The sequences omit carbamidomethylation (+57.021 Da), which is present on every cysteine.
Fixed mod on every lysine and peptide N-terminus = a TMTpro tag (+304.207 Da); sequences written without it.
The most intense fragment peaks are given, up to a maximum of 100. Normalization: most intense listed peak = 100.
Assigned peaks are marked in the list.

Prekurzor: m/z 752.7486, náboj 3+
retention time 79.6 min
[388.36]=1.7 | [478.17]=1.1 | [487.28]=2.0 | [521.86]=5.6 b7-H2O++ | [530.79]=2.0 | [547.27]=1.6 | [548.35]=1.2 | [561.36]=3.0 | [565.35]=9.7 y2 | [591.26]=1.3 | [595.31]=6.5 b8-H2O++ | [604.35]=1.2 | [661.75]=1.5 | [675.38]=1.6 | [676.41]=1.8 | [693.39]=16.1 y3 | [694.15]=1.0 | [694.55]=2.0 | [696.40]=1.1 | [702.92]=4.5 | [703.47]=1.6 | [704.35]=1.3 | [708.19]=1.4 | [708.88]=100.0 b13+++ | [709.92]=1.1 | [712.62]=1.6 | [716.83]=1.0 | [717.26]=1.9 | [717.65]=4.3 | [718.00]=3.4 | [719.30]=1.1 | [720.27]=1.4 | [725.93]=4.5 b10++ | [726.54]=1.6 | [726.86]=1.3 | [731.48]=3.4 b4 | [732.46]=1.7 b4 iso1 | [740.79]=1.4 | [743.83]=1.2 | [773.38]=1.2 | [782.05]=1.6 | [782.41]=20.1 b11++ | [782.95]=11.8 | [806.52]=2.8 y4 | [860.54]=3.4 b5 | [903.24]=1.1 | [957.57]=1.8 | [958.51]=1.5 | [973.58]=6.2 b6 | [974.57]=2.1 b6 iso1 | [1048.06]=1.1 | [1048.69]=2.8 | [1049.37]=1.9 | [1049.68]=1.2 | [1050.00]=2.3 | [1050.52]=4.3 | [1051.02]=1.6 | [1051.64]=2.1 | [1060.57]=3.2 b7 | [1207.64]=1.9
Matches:
* ETPVELSFDQIQKN - probable, 90%
Modifications: only the fixed ones | Molecular formula: C88[13C]14H164N20[15N]4O32 | Monoisotopic mass: 2255.2295 Da | Matched intensity: 67% | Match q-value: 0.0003 | Source protein: Transcription termination/antitermination protein NusG (nusG, A0ABY3WH70) | Taxon: Streptomyces formicae | Order not fixed by the main ion series: E1-V4, F8-Q10

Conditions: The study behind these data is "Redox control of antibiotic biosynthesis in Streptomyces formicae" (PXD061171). The origin of the sample is Streptomyces formicae. Biomass from SFM agar (5 days, cellophane) lysed in SDS, chloroform/methanol precipitation, trypsin digestion in SDC, TMT16plex labelling, pooled, high-pH reversed-phase fractionation, LC-MS/MS on Orbitrap Eclipse. Recorded for this sample: material: whole-cell biomass; medium: SFM agar; time: 5 days growth. The digestion used trypsin. MS instrument: Orbitrap Eclipse | fragmentation: CID. The fragment scans are low resolution (about ±0.5 m/z).